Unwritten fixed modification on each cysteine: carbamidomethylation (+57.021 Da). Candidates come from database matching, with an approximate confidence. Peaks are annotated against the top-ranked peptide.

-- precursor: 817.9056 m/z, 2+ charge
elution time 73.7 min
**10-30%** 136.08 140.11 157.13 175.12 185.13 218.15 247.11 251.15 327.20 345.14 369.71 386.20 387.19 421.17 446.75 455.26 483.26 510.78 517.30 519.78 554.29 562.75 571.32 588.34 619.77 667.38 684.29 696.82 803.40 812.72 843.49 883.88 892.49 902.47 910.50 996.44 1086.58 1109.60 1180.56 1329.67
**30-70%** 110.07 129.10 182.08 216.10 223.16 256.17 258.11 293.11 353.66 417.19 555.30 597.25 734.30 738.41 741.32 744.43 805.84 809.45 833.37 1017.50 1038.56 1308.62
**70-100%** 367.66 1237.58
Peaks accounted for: 136.08 imm(Y) | 182.08 y1 | 293.11 y2-H2O | 345.14 int. SQE | 369.71 b7 2+ | 386.20 int. SGGK[Propionyl] | 421.17 y3-H2O | 446.75 b9-H2O 2+ | 483.26 int. PSGGK[Propionyl] | 510.78 b10-H2O 2+ | 519.78 b10 2+ | 554.29 b6 | 555.30 b11 2+ | 597.25 y5 | 667.38 int. PSGGK[Propionyl]K[Propionyl] | 738.41 b7 | 809.45 b8 | 892.49 b9-H2O | 910.50 b9 | 1038.56 b10 | 1109.60 b11
Shortlist:
- APSGGK[Propionyl]K[Propionyl]ATQASQEY (confidence 90%)
Mods: propionylation on K6 and propionylation on K7; Formula: C70H111N19O26; Monoisotopic mass: 1633.7948 Da; Mass error: +1.2 ppm; Intensity explained: 32%; Bond coverage: 7 of 14; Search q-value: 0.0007; Protein match: Histone H2AX (H2AX, P16104)

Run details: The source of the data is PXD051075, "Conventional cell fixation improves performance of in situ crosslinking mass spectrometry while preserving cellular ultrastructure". Organisms in this study: Escherichia coli and Homo sapiens. Conditions of this sample: strain: A549; material: cells; treatment: no fixation; dose: 1 mM labeling reagent; time: 30 min labeling; medium: Ham's F-12K with 10% FBS. Peptides were produced with trypsin as the protease. MS/MS on Orbitrap Eclipse, fragmentation by HCD.